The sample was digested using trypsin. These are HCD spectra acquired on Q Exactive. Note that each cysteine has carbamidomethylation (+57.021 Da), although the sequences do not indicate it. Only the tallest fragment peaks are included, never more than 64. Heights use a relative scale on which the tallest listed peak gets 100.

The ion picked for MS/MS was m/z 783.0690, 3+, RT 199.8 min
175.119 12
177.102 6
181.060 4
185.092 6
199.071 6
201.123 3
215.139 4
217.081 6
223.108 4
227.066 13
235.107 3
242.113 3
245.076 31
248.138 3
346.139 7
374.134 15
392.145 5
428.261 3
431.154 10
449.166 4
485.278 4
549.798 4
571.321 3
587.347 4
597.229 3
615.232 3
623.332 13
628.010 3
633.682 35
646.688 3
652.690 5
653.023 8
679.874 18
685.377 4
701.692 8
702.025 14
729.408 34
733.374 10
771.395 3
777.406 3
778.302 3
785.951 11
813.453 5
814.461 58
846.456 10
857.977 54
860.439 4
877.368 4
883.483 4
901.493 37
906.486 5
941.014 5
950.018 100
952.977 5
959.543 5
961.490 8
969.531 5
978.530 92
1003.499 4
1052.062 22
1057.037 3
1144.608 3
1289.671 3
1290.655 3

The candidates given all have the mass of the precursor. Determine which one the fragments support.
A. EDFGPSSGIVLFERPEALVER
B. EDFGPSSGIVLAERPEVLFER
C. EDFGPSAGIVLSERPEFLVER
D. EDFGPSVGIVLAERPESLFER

A
The b and y ions that match come to 18 for A, 14 for B, 9 for C and 9 for D.

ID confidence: very high, 99%
Annotated peaks: 175.12 [y(1)], 185.09 [internal PS], 217.08 [a(2)], 227.07 [b(2)-H2O], 242.11 [internal GPS], 245.08 [b(2)], 374.13 [b(3)-H2O], 392.15 [b(3)], 431.15 [b(4)-H2O], 449.17 [b(4)], 485.28 [y(8)(2+)], 549.80 [y(9)(2+)], 587.35 [y(5)], 623.33 [y(10)(2+)], 652.69 [y(18)(3+)], 653.02 [y(18)(3+) 13C], 679.87 [y(11)(2+)], 729.41 [y(12)(2+)], 785.95 [y(13)(2+)], 813.45 [y(7)], 814.46 [y(14)(2+)], 857.98 [y(15)(2+)], 901.49 [y(16)(2+)], 941.01 [y(17)-H2O(2+)], 950.02 [y(17)(2+)], 978.53 [y(18)(2+)], 1052.06 [y(19)(2+)]